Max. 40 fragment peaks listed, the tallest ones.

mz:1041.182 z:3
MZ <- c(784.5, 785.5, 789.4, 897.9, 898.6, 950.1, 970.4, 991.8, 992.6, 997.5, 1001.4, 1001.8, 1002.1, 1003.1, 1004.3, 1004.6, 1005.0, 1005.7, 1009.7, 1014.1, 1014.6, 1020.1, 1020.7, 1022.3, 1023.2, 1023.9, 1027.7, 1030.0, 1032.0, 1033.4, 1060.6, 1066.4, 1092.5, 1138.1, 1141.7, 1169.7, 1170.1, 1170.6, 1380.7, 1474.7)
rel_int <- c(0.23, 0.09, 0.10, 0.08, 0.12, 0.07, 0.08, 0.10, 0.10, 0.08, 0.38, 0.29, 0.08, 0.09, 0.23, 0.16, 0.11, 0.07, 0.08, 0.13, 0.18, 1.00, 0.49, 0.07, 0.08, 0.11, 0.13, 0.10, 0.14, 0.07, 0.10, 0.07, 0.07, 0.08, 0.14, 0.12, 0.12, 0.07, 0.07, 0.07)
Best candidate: GRPPTEPLPDGW[+31.9898]IM[+15.9949]TFHNSGVPVYLHR
Assignment confidence: 30%
Also possible: n/a
Observed mass: 3120.524 Da
Marked peaks:
784.5 → y6+
1141.7 → y10+
1032.0 → y17++
1027.7 → y9+
1169.7 → b21++
1060.6 → b10+
789.4 → b14-H2O++
1003.1 → y16++
785.5 → y6+ iso1
1009.7 → y9-H2O+
970.4 → y25+++

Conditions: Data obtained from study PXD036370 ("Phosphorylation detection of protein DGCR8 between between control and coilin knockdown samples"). This one is from Homo sapiens. Experimental condition: material: DGCR8 protein gel band; genotype: control; extract: in-gel tryptic digest. Digestion was done with trypsin. Fragmentation: CID; instrument: Orbitrap Fusion. Fragment m/z values are accurate only to about 0.5.